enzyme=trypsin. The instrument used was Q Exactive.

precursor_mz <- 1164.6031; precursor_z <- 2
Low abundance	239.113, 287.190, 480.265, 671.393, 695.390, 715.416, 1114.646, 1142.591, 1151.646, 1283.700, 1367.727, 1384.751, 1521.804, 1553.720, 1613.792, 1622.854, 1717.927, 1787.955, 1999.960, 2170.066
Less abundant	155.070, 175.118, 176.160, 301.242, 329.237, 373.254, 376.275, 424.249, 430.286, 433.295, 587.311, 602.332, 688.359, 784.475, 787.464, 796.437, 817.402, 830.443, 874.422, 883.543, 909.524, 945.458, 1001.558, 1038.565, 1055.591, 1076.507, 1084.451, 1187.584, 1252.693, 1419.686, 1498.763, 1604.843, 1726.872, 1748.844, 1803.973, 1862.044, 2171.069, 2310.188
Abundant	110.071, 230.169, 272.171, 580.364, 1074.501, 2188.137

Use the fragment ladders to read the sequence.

A precursor at m/z 1164.6031 with charge 2+ means a neutral mass of 2327.192 Da.

Start at 19.018 (water plus a proton) and follow the y series from the C-terminus:
y1 376.275: +357.257 = K(+229.16)
y2 433.295: +57.020 = G
y3 580.364: +147.069 = F
y4 695.390: +115.026 = D
y5 796.437: +101.047 = T
y6 909.524: +113.087 = L/I
y7 1038.565: +129.041 = E
y8 1151.646: +113.081 = L/I
y9 1252.693: +101.047 = T
y10 1367.727: +115.034 = D
y11 1498.763: +131.036 = M
y12 1613.792: +115.029 = D
y13 1726.872: +113.080 = L/I
y? 1999.960: +273.088 = a gap, not read here
Going from the last y ion to the whole peptide (MH+): 328.24 = V with the terminal +229.16

Series: b; read from: N-terminus; start: a proton (1.007):
b1 329.237: +328.230 = V with the terminal +229.16
b2 430.286: +101.049 = T
b4 602.332: +172.046 = a gap that could be D + G
b5 715.416: +113.084 = L/I
b6 830.443: +115.027 = D
b8 1076.507: +246.064 = a gap that could be D + M
b? 1419.686: +343.179 = a gap, not read here
b? 1748.844: +329.158 = a gap, not read here
Delta mass, final b ion to full peptide (MH+ minus water): 561.34 = a gap, not read here

Sequence with mass gaps: (+229.16)-VT<gap 172.046>LDMDTLELTDFGK(+229.16). Read L as L or I.

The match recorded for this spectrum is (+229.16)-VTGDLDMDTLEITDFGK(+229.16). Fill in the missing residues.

172.046 = GD (calculated 172.048)
Whole peptide: calculated 2327.197 Da, measured 2327.192.

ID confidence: confident
Assigned peaks: {"tag ion": 230.169, "a_1": 301.242, "b_1": 329.237, "y_1": 376.275, "b_2": 430.286, "y_2": 433.295, "y_3": 580.364, "b_4": 602.332, "y_4": 695.390, "b_5": 715.416, "y_5": 796.437, "b_6": 830.443, "y_6": 909.524, "y_7": 1038.565, "b_8": 1076.507, "y_8": 1151.646, "y_9": 1252.693, "y_10": 1367.727, "b_11": 1419.686, "y_11": 1498.763, "y_12": 1613.792, "y_13": 1726.872, "b_14": 1748.844, "y_16": 1999.960}